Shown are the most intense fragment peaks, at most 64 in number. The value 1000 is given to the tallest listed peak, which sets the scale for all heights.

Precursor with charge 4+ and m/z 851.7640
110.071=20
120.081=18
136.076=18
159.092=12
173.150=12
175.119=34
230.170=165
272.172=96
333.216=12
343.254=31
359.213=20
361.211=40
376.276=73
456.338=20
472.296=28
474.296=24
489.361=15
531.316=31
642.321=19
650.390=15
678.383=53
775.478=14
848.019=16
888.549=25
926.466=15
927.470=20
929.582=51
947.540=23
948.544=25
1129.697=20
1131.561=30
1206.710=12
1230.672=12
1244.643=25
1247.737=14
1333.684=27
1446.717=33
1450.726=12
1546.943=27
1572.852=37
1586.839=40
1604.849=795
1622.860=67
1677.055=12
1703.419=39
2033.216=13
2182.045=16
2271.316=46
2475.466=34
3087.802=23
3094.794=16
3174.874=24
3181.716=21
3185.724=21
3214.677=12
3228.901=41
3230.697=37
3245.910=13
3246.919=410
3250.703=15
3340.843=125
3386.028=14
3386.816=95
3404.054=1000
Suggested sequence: (tmt)-QK(tmt)VDSLLENLEK(tmt)IEK(tmt)EQSK(tmt), 0.90
Theoretical neutral mass: 3403.0312 Da
Mass error: -1.3 ppm
Observed mass: 3403.027 Da
Stretches of unproven order: Q1-D4, S5-L6, L7-E8, N9-E11, K12-I13, E14-S18
Marked peaks:
110.071=20 none
120.081=18 none
136.076=18 none
159.092=12 none
173.150=12 none
175.119=34 none
230.170=165 whole tag
272.172=96 none
333.216=12 none
343.254=31 none
359.213=20 none
361.211=40 none
376.276=73 y1
456.338=20 none
472.296=28 none
474.296=24 none
489.361=15 none
531.316=31 none
642.321=19 none
650.390=15 none
678.383=53 none
775.478=14 none
848.019=16 none
888.549=25 none
926.466=15 none
927.470=20 none
929.582=51 b4
947.540=23 none
948.544=25 none
1129.697=20 b6
1131.561=30 none
1206.710=12 y6
1230.672=12 none
1244.643=25 none
1247.737=14 none
1333.684=27 none
1446.717=33 none
1450.726=12 none
1546.943=27 none
1572.852=37 none
1586.839=40 none
1604.849=795 none
1622.860=67 none
1677.055=12 y8
1703.419=39 none
2033.216=13 y11
2182.045=16 none
2271.316=46 none
2475.466=34 y15
3087.802=23 none
3094.794=16 none
3174.874=24 none
3181.716=21 none
3185.724=21 none
3214.677=12 none
3228.901=41 none
3230.697=37 none
3245.910=13 none
3246.919=410 none
3250.703=15 none
3340.843=125 none
3386.028=14 none
3386.816=95 none
3404.054=1000 prec

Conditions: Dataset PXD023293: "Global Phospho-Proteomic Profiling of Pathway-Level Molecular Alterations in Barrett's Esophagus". Organism(s): Homo sapiens. The proteins had been digested by trypsin. Data acquired on Q Exactive HF-X. Processing: isotope clusters collapsed and converted to charge 1; other peaks left as measured.